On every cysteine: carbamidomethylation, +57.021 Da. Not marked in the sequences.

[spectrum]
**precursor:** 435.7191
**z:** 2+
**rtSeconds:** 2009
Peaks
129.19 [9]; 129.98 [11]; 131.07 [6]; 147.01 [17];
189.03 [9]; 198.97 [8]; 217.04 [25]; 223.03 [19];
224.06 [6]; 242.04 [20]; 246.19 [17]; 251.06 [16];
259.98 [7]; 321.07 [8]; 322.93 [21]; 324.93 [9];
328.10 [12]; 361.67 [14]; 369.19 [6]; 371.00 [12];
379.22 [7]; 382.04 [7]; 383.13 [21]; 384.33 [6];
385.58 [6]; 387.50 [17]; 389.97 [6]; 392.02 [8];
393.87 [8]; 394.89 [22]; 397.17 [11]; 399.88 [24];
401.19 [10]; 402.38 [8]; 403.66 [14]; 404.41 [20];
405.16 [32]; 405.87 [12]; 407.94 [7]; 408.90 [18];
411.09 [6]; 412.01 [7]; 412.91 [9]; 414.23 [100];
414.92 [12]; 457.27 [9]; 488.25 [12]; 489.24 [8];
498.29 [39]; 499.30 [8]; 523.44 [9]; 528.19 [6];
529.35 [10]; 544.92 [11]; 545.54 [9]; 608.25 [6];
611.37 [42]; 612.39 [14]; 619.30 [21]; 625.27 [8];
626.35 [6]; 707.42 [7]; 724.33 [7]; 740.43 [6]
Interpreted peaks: 147.01 = y1 +K, 246.19 = y2 +V, 383.13 = y3 +H, 498.29 = y4 +D, 611.37 = y5 +I, 740.43 = y6 +E, 131.07 = b1 +[Carbamyl]-S, 259.98 = b2 +E, 488.25 = b4 +ID, 625.27 = b5 +H, 724.33 = b6 +V, 242.04 = b2-H2O, 608.25 = b5-NH3, 499.30 = y4+i, 612.39 = y5+i
Peptide call: [Carbamyl]-SEIDHVK
ID confidence: very likely, 85%
Other possibilities: n/a
Modifications: carbamylation on the N-terminus; Chemical formula: C36H59N11O14; Monoisotopic mass: 869.4243 Da; Mass error: -0.7 ppm; Explained intensity: 26%; Bonds covered: 6 of 6; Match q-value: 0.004; Order not shown by the fragments: none

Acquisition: Sample origin: Homo sapiens. Conditions of this sample: strain: 38HK (HPV38 E6/E7-transformed keratinocytes); material: nuclear protein extract; extract: tandem affinity purification (IgG then calmodulin). Proteolysis: trypsin. Acquisition: CID on LTQ Orbitrap Elite. Low-resolution MS/MS; allow 0.5 m/z on fragment masses.